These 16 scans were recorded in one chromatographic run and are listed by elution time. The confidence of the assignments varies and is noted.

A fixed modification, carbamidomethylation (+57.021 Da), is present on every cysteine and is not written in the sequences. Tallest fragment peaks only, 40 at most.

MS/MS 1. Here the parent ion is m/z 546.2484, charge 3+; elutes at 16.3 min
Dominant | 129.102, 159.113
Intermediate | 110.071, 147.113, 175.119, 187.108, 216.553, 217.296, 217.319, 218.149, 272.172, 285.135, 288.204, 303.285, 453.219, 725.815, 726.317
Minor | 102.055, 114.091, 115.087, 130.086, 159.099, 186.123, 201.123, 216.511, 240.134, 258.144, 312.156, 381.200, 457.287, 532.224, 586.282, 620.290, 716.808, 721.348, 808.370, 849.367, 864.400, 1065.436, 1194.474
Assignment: SVAGKEDNTDTDQEK
Match probability: 90%
Precursor mass error: +0.6 ppm | Explained intensity: 52% | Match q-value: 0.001 | Order not shown by the fragments: S1-V2, G4-K5, D7-D10, T11-E14
Ion assignments: y1+ (147.113), y5+ (620.290), y9+ (1065.436), y10+ (1194.474), y13++ (725.815), b2+ (187.108), b3+ (258.144), y1-H2O+ (129.102), y1-NH3+ (130.086), y13-H2O++ (716.808), b3-H2O+ (240.134), a2+ (159.113), E immonium (102.055), y13++ 13C (726.317)

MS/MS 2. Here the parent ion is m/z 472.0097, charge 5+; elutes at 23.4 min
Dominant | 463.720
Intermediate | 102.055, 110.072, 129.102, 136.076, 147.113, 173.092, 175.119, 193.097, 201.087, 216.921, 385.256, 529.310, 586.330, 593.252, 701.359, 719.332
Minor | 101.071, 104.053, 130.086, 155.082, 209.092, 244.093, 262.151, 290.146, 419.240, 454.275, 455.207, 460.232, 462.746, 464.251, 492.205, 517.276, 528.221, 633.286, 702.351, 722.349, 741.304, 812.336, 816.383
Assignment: AEAEENEKETAVSTEDDSHHK
Match probability: 60%
Alternative assignments: something unlisted (prob. 40%)
Ion assignments: y1+ (147.113), y9++ (528.221), b2+ (201.087), y1-H2O+ (129.102), y1-NH3+ (130.086), b11-NH3++ (593.252), a2+ (173.092), E immonium (102.055), H immonium (110.072)
Probably mixed in: QDDGGSPIR (2+), giving y1+ (175.119), b2+ (244.093), y3+ (385.256), y5+ (529.310), y6+ (586.330), y7+ (701.359), y8+ (816.383)

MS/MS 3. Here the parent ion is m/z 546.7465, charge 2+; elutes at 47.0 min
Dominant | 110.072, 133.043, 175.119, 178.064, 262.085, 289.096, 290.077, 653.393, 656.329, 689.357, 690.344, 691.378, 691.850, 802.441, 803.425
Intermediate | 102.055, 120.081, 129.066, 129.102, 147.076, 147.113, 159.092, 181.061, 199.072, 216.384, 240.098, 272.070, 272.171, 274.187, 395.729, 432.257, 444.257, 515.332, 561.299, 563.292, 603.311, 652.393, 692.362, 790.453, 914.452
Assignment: SSDFGTSYTK
Match probability: 60%
Alternative assignments: something unlisted (prob. 40%)
Ion assignments: y1+ (147.113), y6+ (656.329), y1-H2O+ (129.102), a2+ (147.076), F immonium (120.081)

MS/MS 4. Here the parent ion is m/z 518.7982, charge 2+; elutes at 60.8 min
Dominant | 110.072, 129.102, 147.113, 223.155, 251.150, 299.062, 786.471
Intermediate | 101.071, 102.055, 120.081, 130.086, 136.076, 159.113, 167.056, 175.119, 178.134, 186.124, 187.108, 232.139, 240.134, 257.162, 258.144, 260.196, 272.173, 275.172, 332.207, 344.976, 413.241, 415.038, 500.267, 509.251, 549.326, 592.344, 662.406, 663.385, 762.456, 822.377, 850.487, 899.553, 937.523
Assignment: VSSTLTLTSK
Match probability: 99%
Precursor mass error: +0.6 ppm | Explained intensity: 25% | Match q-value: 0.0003 | Order not shown by the fragments: S3-T4, T6-S9
Ion assignments: y1+ (147.113), y5+ (549.326), y6+ (662.406), y8+ (850.487), y9+ (937.523), b2+ (187.108), y1-H2O+ (129.102), y1-NH3+ (130.086), a2+ (159.113)
Probably mixed in: HIVELAVQK (2+), giving b2+ (251.150), y2+ (275.172), b5+ (592.344), b6+ (663.385), b7+ (762.456), y7+ (786.471), y8+ (899.553)

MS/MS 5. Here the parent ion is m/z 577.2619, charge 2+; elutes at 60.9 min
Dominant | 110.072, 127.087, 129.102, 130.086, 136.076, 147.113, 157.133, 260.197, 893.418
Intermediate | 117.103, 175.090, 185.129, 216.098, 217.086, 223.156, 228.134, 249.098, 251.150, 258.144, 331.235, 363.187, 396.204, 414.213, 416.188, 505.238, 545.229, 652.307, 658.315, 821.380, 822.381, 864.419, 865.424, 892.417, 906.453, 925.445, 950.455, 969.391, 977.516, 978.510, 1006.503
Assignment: ALDSDFGESGR
Match probability: 90%
Precursor mass error: +3.9 ppm | Explained intensity: 10% | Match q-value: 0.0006 | Order not shown by the fragments: A1-L2, D3-D5, G7-R11
Ion assignments: y5+ (505.238), y6+ (652.307), y9+ (969.391), b2+ (185.129), a2+ (157.133)
Probably mixed in: RGSDELYAIK (2+), giving y1+ (147.113), y2+ (260.197), y3+ (331.235), b4+ (416.188), b5+ (545.229), b6+ (658.315), b7+ (821.380), b8+ (892.417)

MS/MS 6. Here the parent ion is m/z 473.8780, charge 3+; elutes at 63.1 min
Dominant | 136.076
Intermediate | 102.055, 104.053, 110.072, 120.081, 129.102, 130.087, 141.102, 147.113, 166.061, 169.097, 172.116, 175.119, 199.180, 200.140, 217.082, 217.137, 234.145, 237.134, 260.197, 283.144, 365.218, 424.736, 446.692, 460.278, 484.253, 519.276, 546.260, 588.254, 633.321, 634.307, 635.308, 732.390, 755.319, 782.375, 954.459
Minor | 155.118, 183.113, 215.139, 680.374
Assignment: MLGPEHGMSSMSR
Match probability: 90%
Precursor mass error: +1.2 ppm | Explained intensity: 19% | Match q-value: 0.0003 | Order not shown by the fragments: M1-L2, G3-E5, G7-S12
Ion assignments: y1+ (175.119), y7+ (755.319), y8++ (446.692), y11++ (588.254), a2+ (217.137), E immonium (102.055), M immonium (104.053), H immonium (110.072)

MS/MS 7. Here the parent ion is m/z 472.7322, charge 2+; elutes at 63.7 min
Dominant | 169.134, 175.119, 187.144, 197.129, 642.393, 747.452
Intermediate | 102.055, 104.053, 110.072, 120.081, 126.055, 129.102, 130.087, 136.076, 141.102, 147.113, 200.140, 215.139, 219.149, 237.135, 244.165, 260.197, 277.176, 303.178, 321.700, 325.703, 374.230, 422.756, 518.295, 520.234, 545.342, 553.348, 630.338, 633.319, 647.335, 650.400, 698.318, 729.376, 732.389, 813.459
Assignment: VFCEVYK
Match probability: 90%
Precursor mass error: +2.7 ppm | Explained intensity: 19% | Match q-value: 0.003 | Order not shown by the fragments: V1-F2, C3-Y6
Ion assignments: y1+ (147.113), y5+ (698.318), y1-H2O+ (129.102), y1-NH3+ (130.087), a2+ (219.149), E immonium (102.055), F immonium (120.081), Y immonium (136.076)

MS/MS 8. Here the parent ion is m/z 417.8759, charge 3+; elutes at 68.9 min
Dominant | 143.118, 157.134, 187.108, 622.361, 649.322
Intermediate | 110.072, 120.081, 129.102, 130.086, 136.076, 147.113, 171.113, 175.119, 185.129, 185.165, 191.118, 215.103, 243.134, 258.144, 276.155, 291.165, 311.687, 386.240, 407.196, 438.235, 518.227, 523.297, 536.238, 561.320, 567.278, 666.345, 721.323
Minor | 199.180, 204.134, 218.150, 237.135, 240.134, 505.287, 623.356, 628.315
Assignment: AFYELSQTHR
Match probability: 60%
Alternative assignments: something unlisted (prob. 40%)
Ion assignments: y1+ (175.119), y5+ (628.315), a2+ (191.118), H immonium (110.072), F immonium (120.081), Y immonium (136.076)

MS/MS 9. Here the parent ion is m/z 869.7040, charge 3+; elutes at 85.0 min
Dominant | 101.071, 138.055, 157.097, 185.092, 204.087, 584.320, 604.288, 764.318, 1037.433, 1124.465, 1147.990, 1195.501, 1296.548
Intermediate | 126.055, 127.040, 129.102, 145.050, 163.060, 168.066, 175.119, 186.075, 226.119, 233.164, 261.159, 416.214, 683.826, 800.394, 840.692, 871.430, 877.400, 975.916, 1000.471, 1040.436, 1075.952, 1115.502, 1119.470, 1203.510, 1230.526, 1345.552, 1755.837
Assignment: SPQGSAESTSSDKDDDEATDYVFR
Match probability: 99%
Precursor mass error: +0.4 ppm | Explained intensity: 42% | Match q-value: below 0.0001 | Order not shown by the fragments: S8-K13, T19-D20, Y21-F23
Ion assignments: y1+ (175.119), y4+ (584.320), y6+ (800.394), y7+ (871.430), y8+ (1000.471), y9+ (1115.502), y10+ (1230.526), y11+ (1345.552), y17++ (975.916), y18++ (1040.436), y19++ (1075.952), y20++ (1119.470), y21++ (1147.990), y23+++ (840.692), b2+ (185.092), a2+ (157.097), Q immonium (101.071)

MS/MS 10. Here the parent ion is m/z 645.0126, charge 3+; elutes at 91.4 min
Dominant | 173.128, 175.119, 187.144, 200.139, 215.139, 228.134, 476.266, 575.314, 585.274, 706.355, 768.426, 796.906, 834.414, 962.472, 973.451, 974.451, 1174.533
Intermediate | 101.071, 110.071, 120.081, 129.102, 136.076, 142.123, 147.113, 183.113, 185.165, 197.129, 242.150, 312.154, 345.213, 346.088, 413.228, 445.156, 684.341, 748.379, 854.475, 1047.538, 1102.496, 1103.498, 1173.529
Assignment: QVLPPGTSHFTPPQTPTK
Match probability: 90%
Precursor mass error: +2.8 ppm | Explained intensity: 31% | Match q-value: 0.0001 | Order not shown by the fragments: Q1-V2, P5-T11, P12-T15, P16-T17
Ion assignments: y1+ (147.113), y3+ (345.213), y7+ (768.426), y14++ (748.379), y15++ (796.906), b2+ (228.134), y1-H2O+ (129.102), b6-NH3+ (575.314), a1+ (101.071), a2+ (200.139), H immonium (110.071), F immonium (120.081)
Probably mixed in: LTVDDDVAEGTMVGDHTR (3+), giving y1+ (175.119), b2+ (215.139), y3+ (413.228), y5+ (585.274), y6+ (684.341), y9+ (973.451), y10+ (1102.496), y11+ (1173.529)

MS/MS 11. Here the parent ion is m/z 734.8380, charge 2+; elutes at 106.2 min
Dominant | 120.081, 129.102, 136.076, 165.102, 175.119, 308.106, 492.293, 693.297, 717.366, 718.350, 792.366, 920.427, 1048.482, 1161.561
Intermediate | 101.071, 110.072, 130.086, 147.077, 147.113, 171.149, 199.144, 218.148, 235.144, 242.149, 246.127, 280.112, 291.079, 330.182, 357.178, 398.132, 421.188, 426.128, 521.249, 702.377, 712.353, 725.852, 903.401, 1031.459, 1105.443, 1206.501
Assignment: FCIQQVGDMTNR
Match probability: 99%
Precursor mass error: +1.1 ppm | Explained intensity: 47% | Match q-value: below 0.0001 | Order not shown by the fragments: F1-C2, G7-D8, M9-N11
Ion assignments: y1+ (175.119), y4+ (521.249), y6+ (693.297), y7+ (792.366), y8+ (920.427), y9+ (1048.482), y10+ (1161.561), b2+ (308.106), b3+ (421.188), y8-NH3+ (903.401), y9-NH3+ (1031.459), a2+ (280.112), internal-IQ (242.149), Q immonium (101.071), F immonium (120.081)

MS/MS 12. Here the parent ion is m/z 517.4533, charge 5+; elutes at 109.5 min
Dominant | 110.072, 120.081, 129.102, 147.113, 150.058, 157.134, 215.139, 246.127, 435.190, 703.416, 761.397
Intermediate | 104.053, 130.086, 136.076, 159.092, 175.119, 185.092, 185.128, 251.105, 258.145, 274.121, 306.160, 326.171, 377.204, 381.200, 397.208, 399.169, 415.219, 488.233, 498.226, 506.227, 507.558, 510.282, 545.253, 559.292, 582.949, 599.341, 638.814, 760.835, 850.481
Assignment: AIMKDPDDHTVCHLLFANQTEK
Match probability: 90%
Precursor mass error: +1.7 ppm | Explained intensity: 48% | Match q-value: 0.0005 | Order not shown by the fragments: A1-I2, M3-D5, P6-H13, F16-Q19, T20-E21
Ion assignments: y1+ (147.113), y3+ (377.204), b2+ (185.128), b5+ (559.292), b13++ (760.835), b13+++ (507.558), b14+++ (545.253), b15+++ (582.949), y1-H2O+ (129.102), y1-NH3+ (130.086), y2-H2O+ (258.145), y4-NH3+ (488.233), b8-NH3++ (435.190), a2+ (157.134), M immonium (104.053), H immonium (110.072), F immonium (120.081)

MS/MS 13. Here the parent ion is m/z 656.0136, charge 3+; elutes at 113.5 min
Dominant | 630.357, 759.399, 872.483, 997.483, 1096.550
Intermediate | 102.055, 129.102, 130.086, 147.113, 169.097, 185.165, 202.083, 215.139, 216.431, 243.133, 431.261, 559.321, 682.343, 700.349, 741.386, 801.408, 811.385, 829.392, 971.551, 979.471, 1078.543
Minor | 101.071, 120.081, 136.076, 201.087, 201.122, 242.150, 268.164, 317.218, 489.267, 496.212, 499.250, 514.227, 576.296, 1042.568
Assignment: SNSPLPSIQLQPQSPSASK
Match probability: 90%
Precursor mass error: +1.1 ppm | Explained intensity: 16% | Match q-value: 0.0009 | Order not shown by the fragments: S1-N2, S3-L5, P6-Q11, P12-Q13, P15-S18
Ion assignments: y1+ (147.113), y5+ (489.267), y6+ (576.296), y8+ (801.408), b2+ (202.083), b5+ (499.250), y1-H2O+ (129.102), y1-NH3+ (130.086), Q immonium (101.071)
Probably mixed in: EDLDKVEPAVIEAQNAVK (3+), giving y3+ (317.218), y4+ (431.261), y5+ (559.321), y6+ (630.357), b6+ (700.349), y7+ (759.399), b7+ (829.392), y8+ (872.483), y9+ (971.551), b9+ (997.483), b10+ (1096.550)

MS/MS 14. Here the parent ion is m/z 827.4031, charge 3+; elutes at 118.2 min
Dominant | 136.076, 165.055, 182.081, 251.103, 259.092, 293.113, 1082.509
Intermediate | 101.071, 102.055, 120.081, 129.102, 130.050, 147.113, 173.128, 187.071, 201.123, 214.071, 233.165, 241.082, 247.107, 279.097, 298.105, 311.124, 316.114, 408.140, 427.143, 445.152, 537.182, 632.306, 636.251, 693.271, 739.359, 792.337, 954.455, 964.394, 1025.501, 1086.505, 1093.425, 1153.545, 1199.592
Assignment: LSELDDRADALQAGASQFESSAAK
Match probability: 90%
Precursor mass error: +1.9 ppm | Explained intensity: 33% | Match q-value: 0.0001 | Order not shown by the fragments: L1-S2, E3-A10, S16-Q17, F18-A23
Ion assignments: y1+ (147.113), y7+ (739.359), y9+ (954.455), y10+ (1025.501), y11+ (1082.509), y12+ (1153.545), b2+ (201.123), b10+ (1086.505), b11+ (1199.592), y1-H2O+ (129.102), y13-H2O++ (632.306), a2+ (173.128), Q immonium (101.071), E immonium (102.055), F immonium (120.081)

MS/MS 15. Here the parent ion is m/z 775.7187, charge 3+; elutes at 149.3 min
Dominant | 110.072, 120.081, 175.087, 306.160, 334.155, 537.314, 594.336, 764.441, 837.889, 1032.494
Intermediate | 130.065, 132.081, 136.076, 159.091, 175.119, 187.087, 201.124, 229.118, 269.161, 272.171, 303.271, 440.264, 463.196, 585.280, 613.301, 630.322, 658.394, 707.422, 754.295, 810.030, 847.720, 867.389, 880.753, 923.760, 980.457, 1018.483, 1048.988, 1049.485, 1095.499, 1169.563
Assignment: NSPAFLSTDLGDEDVGLGPPAPR
Match probability: 90%
Precursor mass error: +2.5 ppm | Explained intensity: 35% | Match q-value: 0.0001 | Order not shown by the fragments: N1-L6, S7-V15, P20-A21
Ion assignments: y1+ (175.119), y2+ (272.171), y4+ (440.264), y5+ (537.314), y5++ (269.161), y6+ (594.336), y7+ (707.422), y8+ (764.441), b6+ (630.322), b6-NH3+ (613.301), F immonium (120.081)

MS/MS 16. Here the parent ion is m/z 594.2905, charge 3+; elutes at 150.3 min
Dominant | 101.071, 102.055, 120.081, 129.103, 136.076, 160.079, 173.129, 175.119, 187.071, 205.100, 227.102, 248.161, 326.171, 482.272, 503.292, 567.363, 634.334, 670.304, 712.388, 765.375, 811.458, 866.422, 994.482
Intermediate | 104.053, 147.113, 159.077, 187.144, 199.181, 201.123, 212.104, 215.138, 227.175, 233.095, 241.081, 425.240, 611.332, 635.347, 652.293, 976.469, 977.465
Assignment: QEESITVQTMMNTLR
Match probability: 90%
Precursor mass error: +0.1 ppm | Explained intensity: 36% | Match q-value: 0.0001 | Order not shown by the fragments: Q1-V7, N12-L14
Ion assignments: y1+ (175.119), y4+ (503.292), y5+ (634.334), y6+ (765.375), y7+ (866.422), y8+ (994.482), y8-H2O+ (976.469), b2-NH3+ (241.081), b6-H2O+ (670.304), a1+ (101.071), E immonium (102.055), M immonium (104.053), y8-H2O+ 13C (977.465)

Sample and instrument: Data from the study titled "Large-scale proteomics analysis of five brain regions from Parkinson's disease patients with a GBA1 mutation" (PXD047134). Sample: Homo sapiens. Proteins were digested with trypsin. Peptides were fragmented with HCD and the spectra were recorded on Q Exactive HF.